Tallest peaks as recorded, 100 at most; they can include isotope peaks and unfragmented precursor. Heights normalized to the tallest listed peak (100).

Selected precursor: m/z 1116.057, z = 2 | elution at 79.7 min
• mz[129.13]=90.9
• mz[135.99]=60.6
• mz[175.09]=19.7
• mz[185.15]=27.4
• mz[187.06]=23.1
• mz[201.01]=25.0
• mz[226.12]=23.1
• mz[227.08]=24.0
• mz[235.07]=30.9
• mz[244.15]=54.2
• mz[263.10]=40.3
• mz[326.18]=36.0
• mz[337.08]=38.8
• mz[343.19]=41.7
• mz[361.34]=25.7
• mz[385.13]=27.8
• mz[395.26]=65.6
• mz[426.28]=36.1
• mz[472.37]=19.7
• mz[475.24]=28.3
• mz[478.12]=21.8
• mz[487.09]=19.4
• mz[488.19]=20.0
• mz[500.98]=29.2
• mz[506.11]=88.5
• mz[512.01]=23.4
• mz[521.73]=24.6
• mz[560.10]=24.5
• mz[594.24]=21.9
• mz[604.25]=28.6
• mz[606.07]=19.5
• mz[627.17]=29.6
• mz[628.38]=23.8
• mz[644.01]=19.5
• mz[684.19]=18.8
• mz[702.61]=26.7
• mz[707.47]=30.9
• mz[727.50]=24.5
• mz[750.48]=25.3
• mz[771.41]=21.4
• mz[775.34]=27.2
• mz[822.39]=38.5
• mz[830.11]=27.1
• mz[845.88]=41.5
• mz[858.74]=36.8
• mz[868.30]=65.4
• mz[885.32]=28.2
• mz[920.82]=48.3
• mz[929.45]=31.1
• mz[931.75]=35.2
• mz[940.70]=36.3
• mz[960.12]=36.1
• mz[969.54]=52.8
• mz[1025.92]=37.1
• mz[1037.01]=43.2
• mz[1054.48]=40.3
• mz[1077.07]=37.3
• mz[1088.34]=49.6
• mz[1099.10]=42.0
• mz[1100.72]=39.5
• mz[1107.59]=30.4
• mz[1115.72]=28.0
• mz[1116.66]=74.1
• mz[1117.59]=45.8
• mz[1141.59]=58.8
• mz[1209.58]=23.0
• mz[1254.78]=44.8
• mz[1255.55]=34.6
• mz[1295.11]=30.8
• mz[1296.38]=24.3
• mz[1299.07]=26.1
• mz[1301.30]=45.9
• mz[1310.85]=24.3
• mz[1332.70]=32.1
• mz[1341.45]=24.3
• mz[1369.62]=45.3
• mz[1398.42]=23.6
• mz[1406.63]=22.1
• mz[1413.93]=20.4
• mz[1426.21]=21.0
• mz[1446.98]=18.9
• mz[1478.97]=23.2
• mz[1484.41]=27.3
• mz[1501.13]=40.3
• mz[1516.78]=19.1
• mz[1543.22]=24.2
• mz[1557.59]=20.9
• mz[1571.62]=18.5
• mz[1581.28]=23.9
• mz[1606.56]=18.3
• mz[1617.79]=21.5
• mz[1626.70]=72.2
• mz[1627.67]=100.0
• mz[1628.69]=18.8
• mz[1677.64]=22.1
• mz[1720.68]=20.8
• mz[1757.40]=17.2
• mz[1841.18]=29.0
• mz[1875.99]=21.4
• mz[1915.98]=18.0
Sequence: VYDQVGSLDLSSVTYENTLK
P(correct): 0.99
Share of listed intensity explained: 26%
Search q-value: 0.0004
Measured neutral mass: 2230.099 Da
Stretches of unproven order: V1-Y2, D3-Q4, G6-L8, S12-V13, T14-Y15, T18-K20
Explained peaks: y3 (361.34) | y4 (475.24) | y5 (604.25) | y7 (868.30) | y9 (1054.48) | y10 (1141.59) | y11 (1254.78) | y12 (1369.62) | y15 (1626.70) | b2 (263.10) | b4 (506.11) | b15 (1627.67) | y1-18 (129.13) | b4-18 (488.19) | a2 (235.07) | a4 (478.12) | immonium Y (135.99) | b15 iso1 (1628.69)

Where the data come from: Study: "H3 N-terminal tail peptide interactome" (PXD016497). The analysed material came from Xenopus laevis. The sample: material: egg extract; extract: biotinylated H3.3 N-terminal tail peptide pull-down, streptavidin beads. Protease for the digest: trypsin. These are HCD spectra acquired on Orbitrap Fusion. Fragment m/z values are accurate only to about 0.5.